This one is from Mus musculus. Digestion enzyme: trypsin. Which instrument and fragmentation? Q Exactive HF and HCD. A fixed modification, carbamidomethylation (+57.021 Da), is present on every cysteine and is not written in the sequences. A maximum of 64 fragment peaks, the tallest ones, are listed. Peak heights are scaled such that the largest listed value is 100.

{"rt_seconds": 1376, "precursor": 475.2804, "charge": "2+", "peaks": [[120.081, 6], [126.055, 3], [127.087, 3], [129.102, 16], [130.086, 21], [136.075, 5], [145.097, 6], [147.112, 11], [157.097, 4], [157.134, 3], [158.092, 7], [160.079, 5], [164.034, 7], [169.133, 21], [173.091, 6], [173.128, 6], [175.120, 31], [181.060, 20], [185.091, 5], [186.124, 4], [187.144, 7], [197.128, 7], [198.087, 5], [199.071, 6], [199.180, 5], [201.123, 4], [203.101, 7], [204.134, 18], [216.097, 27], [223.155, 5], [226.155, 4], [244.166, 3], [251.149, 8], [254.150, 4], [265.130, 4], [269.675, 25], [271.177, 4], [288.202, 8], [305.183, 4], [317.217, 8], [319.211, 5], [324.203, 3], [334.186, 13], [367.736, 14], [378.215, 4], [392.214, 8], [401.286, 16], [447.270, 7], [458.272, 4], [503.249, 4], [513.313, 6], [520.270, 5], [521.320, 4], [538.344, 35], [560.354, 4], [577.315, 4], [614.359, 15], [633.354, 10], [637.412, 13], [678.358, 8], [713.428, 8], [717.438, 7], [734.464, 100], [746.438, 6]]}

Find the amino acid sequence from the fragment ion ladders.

Neutral precursor mass: 948.546 Da, from m/z 475.2804 at charge 2+.

y series, C-terminal residue first, counted from water plus a proton (19.018):
y1 175.120: +156.102 = R
y2 288.202: +113.082 = L/I
y3 401.286: +113.084 = L/I
y4 538.344: +137.058 = H
y5 637.412: +99.068 = V
y6 734.464: +97.052 = P
Interval from the last y ion to the full peptide (MH+): 215.09 = maybe N + T, or Q + S; order not shown

From these steps alone: [215.09 Da]PVHLLR. Mass does not tell L from I, so L stands for either.

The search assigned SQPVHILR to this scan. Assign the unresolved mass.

Gap 215.09 -> SQ (215.091)
The peptide's calculated mass is 948.550 Da.

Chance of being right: 99%
Identified fragments: y6 at 734.464, y4 at 538.344, y1 at 175.120, b2 at 216.097, y4^2 at 269.675, internal-PV-CO at 169.133, y3 at 401.286, y6^2 at 367.736, y5 at 637.412, internal-PVH at 334.186, internal-HI at 251.149, y2 at 288.202, internal-PVHI at 447.270, internal-PV at 197.128, y6-NH3 at 717.438, y1-NH3 at 158.092, b2-NH3 at 199.071, b2-H2O at 198.087, internal-HI-CO at 223.155, y5^2 at 319.211, y4-NH3 at 521.320, internal-PVHIL at 560.354, y2-NH3 at 271.177